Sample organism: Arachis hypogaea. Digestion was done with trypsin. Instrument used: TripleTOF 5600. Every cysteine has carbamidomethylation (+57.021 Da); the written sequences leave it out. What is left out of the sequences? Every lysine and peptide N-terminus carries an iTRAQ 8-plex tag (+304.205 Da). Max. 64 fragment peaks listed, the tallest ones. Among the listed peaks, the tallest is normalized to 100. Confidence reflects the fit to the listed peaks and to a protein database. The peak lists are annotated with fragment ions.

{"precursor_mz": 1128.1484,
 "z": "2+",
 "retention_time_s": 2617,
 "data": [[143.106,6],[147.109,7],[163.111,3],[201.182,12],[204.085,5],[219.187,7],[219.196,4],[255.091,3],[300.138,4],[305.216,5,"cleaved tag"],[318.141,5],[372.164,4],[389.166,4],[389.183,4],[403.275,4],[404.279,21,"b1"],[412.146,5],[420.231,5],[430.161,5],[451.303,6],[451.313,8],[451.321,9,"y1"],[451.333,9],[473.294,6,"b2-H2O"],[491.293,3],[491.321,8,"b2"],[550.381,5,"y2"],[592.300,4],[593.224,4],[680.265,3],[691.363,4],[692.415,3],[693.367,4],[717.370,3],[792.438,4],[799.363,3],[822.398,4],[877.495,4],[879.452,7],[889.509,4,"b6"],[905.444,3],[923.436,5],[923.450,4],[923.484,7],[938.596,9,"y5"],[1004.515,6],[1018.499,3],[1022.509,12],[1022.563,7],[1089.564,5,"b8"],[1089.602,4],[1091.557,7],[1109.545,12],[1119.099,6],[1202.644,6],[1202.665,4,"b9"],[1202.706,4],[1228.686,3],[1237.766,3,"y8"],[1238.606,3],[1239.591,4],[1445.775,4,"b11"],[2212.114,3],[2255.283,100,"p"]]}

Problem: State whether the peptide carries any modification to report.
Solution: No reportable modification.

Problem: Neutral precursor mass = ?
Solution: The calculation (m/z − 1.00728) × 2 returns 2254.282 Da.

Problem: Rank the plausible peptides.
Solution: {"VSPETAEAIDQFLVK": 0.99}

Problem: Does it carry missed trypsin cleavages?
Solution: None were missed.